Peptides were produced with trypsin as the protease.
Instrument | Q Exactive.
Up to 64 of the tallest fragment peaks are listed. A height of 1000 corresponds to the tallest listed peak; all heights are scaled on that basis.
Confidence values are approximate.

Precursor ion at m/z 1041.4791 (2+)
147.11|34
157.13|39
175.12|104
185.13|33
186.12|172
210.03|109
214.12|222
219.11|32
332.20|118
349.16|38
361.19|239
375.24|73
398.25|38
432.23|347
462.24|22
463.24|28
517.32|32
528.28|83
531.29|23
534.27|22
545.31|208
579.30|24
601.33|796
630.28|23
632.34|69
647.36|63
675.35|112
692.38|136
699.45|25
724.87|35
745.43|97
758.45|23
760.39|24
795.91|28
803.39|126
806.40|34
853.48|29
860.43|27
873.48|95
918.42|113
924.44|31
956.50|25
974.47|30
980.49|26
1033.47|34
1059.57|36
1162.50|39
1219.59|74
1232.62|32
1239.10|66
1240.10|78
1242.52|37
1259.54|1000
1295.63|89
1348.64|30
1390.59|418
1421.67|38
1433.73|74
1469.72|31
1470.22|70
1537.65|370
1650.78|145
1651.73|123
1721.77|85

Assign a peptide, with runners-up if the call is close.
NVFALFMPEDDSDPESLR - 99%

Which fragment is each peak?
175.12 -> y1, 375.24 -> y3, 601.33 -> y5, 803.39 -> y7, 918.42 -> y8, 1162.50 -> y10, 1259.54 -> y11, 630.28 -> y11^2+, 1390.59 -> y12, 1537.65 -> y13, 1721.77 -> y15, 214.12 -> b2, 361.19 -> b3, 432.23 -> b4, 545.31 -> b5, 692.38 -> b6, 1242.52 -> y11-NH3, 528.28 -> b5-NH3, 675.35 -> b6-NH3, 806.40 -> b7-NH3, 186.12 -> a2, 517.32 -> a5, 157.13 -> internal-AL-CO, 185.13 -> internal-AL, 219.11 -> internal-FA, 332.20 -> internal-FAL, 463.24 -> internal-ALFM

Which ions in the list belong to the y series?
y1, y3, y5, y7, y8, y10, y11, y12, y13 and y15.

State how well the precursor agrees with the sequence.
Taking 1041.4779 as the calculated m/z, the error equals +1.2 ppm.

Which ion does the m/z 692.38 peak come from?
The annotation at m/z 692.38 is b6, which stands for the first 6 residues (NVFALF), charge 1+.